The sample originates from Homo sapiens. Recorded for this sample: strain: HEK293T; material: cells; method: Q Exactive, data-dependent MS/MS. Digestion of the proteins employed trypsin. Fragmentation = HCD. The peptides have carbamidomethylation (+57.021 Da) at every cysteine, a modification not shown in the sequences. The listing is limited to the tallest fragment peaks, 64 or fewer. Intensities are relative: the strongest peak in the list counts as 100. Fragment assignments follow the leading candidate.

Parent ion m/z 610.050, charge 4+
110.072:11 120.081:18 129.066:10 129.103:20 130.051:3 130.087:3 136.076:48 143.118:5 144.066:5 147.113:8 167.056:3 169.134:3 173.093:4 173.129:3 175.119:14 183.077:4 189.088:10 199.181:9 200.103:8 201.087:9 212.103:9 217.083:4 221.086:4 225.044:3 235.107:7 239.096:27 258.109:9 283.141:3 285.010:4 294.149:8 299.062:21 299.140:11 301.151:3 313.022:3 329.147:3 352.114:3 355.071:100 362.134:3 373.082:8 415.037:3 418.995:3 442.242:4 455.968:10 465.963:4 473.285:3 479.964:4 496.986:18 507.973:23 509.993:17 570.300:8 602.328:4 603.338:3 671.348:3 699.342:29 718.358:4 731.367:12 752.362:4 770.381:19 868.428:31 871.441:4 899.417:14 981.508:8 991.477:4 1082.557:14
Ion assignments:
Imm-H: 110.07
a2: 143.12
y1: 175.12
int AQT-H2O: 283.14
int AQT: 301.15
int QEA: 329.15
b4: 442.24
y4: 473.29
b5: 570.30
y5: 602.33
a6: 671.35
b6: 699.34
y6: 731.37
b7-H2O: 752.36
b7: 770.38
y7: 868.43
b8: 899.42
y8: 981.51
y9: 1082.56
Rank 1: GLRDQEAEQEAQTIHEENIAR
Estimated confidence: secure
Mods: none; Calculated mass: 2436.1629 Da; Share of listed intensity explained: 28%